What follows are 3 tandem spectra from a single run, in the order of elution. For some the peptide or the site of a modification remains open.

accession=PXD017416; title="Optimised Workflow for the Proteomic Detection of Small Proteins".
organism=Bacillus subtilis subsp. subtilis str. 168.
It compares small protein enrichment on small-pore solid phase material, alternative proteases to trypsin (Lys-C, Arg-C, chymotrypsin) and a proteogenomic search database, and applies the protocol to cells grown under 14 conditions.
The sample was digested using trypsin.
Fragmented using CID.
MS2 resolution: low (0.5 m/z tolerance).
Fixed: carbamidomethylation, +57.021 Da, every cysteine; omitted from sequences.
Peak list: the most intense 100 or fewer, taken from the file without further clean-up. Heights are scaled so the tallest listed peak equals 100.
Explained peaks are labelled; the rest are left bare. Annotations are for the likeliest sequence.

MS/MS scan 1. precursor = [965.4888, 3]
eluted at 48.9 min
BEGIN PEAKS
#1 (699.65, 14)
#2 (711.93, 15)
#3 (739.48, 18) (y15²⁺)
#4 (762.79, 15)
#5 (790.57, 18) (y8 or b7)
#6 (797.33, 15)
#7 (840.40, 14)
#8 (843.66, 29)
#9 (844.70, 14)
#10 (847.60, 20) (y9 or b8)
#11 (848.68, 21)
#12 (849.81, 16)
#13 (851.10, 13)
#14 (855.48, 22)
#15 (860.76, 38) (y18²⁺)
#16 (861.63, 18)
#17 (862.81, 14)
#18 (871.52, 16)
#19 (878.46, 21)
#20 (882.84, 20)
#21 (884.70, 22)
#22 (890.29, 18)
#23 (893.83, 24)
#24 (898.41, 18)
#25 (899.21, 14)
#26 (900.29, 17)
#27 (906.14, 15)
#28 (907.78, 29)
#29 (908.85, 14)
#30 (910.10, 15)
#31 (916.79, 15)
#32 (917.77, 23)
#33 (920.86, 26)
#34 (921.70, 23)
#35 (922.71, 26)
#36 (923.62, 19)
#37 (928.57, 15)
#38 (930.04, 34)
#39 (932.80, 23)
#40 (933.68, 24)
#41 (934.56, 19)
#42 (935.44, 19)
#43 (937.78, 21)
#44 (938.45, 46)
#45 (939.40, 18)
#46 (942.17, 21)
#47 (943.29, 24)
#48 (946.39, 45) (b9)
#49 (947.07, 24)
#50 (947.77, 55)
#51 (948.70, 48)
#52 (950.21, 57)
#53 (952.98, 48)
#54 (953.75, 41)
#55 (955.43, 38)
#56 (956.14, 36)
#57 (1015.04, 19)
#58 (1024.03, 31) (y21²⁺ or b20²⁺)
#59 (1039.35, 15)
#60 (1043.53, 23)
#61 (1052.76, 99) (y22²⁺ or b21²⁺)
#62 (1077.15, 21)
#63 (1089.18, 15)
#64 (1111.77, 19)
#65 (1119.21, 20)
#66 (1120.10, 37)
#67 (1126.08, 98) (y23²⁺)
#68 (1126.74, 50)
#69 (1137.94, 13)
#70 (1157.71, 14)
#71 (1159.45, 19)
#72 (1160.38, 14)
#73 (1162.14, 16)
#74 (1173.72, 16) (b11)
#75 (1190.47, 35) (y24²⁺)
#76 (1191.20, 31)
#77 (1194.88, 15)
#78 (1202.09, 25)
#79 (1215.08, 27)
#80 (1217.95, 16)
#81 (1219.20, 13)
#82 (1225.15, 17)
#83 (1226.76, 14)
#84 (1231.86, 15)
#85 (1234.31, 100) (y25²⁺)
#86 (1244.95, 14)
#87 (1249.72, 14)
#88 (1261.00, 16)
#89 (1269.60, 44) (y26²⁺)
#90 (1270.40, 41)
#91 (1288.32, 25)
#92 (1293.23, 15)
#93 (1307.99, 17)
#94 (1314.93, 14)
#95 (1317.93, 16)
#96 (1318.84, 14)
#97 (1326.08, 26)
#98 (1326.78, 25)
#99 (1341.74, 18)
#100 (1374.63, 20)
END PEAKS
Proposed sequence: LEIASEFGVNLGADTTSRANGSVGGEITK picked at isotope +1 - near certain
Intensity explained: 22% | Bonds covered: 7 of 28 | Observed mass: 2893.445 Da (M+1 peak)

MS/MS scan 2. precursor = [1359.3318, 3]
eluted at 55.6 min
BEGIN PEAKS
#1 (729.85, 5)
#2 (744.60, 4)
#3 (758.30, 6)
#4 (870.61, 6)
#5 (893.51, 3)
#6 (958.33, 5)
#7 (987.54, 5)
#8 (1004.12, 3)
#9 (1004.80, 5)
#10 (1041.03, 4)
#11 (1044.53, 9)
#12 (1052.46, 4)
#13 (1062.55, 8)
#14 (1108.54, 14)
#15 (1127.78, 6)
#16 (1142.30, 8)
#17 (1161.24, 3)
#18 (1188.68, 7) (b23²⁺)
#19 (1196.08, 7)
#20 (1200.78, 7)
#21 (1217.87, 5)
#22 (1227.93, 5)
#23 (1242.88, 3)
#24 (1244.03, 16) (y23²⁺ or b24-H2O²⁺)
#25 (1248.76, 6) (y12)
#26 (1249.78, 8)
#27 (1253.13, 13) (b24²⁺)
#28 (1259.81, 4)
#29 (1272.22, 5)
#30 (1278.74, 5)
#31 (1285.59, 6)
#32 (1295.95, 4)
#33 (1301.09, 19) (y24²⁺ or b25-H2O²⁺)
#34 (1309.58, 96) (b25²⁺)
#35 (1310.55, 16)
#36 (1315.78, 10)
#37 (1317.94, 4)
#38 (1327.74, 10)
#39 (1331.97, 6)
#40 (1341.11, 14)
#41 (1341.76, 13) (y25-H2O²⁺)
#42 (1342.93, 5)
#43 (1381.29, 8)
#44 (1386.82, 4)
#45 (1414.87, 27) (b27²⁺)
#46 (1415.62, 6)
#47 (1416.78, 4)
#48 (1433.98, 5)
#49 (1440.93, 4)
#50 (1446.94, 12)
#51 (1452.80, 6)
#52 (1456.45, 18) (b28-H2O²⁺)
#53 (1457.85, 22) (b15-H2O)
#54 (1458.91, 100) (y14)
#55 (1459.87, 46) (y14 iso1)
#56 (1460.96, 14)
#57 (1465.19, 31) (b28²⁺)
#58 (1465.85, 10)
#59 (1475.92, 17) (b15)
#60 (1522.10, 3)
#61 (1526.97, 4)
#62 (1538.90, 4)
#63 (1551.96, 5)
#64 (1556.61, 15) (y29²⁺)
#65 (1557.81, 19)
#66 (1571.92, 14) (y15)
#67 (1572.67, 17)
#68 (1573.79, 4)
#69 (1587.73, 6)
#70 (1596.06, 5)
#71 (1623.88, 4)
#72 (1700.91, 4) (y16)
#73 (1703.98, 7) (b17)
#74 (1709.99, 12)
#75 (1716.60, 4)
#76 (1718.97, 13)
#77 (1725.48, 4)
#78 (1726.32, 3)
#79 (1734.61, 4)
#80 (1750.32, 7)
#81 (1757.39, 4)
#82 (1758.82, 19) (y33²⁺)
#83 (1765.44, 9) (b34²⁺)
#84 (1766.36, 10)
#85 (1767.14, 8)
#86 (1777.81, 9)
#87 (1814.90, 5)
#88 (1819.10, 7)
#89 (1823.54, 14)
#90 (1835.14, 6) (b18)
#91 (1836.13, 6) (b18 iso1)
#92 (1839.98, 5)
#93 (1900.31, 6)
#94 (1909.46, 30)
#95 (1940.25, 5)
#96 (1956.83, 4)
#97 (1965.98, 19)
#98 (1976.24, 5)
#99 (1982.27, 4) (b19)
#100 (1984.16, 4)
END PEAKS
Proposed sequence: HAPAAIGPYSQGIIVNNMFYSSGQ(deam)IPLTPSGEMVN(deam)GDIK - likely or HAPAAIGPYSQGIIVNN(deam)MFYSSGQIPLTPSGEMVN(deam)GDIK - long shot or HAPAAIGPYSQGIIVN(deam)NMFYSSGQIPLTPSGEMVN(deam)GDIK - long shot
The doubt is over which residue is modified.
Observed mass: 4074.974 Da

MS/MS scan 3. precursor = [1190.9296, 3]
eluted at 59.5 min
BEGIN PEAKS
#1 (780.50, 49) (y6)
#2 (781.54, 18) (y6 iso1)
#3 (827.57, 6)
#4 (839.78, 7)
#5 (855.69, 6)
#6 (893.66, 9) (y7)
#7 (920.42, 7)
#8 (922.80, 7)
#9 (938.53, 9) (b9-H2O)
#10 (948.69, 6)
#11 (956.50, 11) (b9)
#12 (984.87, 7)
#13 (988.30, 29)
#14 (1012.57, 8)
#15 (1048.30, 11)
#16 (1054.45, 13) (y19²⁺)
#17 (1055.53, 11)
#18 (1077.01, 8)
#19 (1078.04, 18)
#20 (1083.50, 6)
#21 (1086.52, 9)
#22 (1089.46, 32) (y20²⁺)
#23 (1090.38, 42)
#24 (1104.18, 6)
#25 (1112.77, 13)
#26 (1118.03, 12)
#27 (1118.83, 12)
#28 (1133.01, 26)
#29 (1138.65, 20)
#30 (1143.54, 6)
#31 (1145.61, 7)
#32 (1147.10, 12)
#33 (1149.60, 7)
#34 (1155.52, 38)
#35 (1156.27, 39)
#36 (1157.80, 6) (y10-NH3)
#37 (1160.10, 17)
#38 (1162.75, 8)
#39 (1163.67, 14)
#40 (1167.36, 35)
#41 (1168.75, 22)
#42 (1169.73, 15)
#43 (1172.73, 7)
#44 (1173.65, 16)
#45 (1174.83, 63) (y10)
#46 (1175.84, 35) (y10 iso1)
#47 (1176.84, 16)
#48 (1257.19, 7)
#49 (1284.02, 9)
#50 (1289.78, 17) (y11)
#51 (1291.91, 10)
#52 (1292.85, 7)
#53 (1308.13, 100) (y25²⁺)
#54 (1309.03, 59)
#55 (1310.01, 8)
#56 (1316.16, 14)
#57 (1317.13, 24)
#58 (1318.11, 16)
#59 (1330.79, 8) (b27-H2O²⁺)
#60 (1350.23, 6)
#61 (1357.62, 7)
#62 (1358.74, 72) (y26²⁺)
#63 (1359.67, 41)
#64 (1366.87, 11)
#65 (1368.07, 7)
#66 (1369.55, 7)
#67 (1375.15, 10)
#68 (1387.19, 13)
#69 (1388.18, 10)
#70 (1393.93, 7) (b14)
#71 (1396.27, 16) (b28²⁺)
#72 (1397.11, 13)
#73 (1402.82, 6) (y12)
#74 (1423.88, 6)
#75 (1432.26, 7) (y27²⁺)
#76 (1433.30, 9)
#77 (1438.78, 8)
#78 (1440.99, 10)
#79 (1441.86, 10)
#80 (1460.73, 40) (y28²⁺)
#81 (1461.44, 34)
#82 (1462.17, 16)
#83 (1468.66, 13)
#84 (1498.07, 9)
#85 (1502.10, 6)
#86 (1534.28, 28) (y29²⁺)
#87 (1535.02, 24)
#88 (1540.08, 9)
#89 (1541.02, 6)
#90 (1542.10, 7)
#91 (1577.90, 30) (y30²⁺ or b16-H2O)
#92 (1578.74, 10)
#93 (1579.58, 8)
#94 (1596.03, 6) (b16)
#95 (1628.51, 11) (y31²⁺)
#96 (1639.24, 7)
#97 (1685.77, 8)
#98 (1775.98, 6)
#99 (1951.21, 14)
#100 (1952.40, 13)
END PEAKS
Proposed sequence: SIDTSM(ox)GFTPLAGVAMGTRSGN(deam)IDPALIPYIMEK - very likely
Intensity explained: 36% | Bonds covered: 14 of 33 | Observed mass: 3569.767 Da